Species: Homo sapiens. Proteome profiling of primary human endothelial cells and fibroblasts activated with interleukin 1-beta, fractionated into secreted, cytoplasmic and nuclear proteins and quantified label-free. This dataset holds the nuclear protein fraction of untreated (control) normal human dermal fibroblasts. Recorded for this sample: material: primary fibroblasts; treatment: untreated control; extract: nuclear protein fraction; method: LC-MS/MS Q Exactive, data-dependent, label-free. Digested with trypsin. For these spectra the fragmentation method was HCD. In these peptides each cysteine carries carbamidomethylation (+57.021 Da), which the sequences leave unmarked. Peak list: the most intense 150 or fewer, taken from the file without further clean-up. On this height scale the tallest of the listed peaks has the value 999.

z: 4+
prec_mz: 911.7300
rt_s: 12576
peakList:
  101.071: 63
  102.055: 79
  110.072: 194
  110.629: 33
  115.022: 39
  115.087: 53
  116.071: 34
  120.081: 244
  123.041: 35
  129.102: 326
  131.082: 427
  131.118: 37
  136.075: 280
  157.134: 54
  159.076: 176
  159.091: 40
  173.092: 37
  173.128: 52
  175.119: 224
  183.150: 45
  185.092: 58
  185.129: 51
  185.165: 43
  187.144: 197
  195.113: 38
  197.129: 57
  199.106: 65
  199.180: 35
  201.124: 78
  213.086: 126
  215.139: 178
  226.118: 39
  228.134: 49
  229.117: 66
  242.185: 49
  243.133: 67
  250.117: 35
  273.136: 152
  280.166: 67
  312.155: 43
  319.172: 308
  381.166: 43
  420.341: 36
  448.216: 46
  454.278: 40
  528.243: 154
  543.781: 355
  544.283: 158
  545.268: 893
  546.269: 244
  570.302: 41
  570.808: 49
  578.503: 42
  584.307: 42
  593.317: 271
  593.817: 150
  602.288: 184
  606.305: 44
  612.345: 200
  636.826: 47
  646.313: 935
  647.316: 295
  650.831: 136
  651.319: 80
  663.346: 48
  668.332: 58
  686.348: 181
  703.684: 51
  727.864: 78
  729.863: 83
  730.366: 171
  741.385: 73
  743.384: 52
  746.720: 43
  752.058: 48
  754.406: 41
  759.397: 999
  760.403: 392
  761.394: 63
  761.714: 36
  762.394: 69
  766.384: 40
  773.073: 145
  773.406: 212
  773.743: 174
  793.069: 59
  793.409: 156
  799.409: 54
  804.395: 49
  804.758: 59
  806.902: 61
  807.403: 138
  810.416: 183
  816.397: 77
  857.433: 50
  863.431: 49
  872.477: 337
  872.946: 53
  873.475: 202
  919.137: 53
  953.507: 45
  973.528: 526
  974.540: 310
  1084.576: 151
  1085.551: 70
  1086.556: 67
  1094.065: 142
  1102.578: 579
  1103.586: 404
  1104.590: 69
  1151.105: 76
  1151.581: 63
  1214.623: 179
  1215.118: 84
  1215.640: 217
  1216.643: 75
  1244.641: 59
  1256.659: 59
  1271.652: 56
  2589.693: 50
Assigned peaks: y1 175.119; y3 319.172; y4 448.216; y5 545.268; y5 2+ 273.136; y6 646.313; y7 759.397; y8 872.477; y9 973.528; y10 1102.578; b2 159.076; b6 612.345; b13 2+ 729.863; b22 2+ 1214.623; y5-NH3 528.243; y7-H2O 741.385; y10-NH3 1085.551; b12-H2O 2+ 663.346; b15-H2O 2+ 806.902; a2 131.082; a3 228.134; int(AT) 173.092; int(SL-CO) 173.128; int(PS) 185.092; int(TL-CO) 187.144; int(TL-H2O) 197.129; int(TP) 199.106; int(SL) 201.124; int(TL) 215.139; int(EV) 229.117; int(LK) 242.185; int(IE) 243.133; int(PSLR) 454.278; Imm-Q 101.071; Imm-E 102.055; Imm-Y 136.075; y5 isotope 546.269; y6 isotope 647.316; b13 2+ isotope 730.366; y7 isotope 760.403; b15-H2O 2+ isotope 807.403; y8 isotope 873.475; y9 isotope 974.540; y10-NH3 isotope 1086.556; y10 isotope 1103.586; y10 2nd isotope 1104.590; b22 2+ isotope 1215.118
Call: SAPSLRPKDYEVDATLKSLNNQIETLLTPEGSR picked at isotope +1
Posterior probability: 45%
Other candidates: SAPSLRPKDYEVDATLKSLN(+0.98)NQIETLLTPEGSR (45%)
Protein match: Collagen alpha-2(I) chain (COL1A2, P08123)
Residues: 1124-1156